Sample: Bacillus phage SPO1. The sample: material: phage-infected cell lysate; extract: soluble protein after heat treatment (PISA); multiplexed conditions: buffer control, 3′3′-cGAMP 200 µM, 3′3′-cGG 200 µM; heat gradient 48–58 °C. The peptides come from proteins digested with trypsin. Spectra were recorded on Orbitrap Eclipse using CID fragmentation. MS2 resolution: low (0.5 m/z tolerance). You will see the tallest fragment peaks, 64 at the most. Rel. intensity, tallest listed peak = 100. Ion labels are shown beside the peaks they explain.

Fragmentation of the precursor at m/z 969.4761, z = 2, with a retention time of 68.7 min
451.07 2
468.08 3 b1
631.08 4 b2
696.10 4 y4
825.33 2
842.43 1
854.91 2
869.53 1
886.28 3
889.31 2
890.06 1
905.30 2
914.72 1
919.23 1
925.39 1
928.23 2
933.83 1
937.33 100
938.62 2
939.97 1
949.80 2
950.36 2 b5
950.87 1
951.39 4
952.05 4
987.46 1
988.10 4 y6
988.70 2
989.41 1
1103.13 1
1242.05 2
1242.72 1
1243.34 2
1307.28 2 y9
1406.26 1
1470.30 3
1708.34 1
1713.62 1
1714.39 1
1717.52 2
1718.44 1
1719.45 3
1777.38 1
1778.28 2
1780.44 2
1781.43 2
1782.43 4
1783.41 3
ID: [TMTpro]-YYGM[Oxidation]DYEGSTK[TMTpro]
ID confidence: 90%
Mods: a TMTpro tag on the N-terminus, oxidation on M4 and a TMTpro tag on K11
Elemental formula: C74[13C]14H130N14[15N]4O28S
Calculated mass: 1936.9374 Da
Precursor mass error: +0.1 ppm
Matched intensity: 10%
Precursor neutral mass: 1936.938 Da
Stretches of unproven order: G3-D5, Y6-E7, G8-K11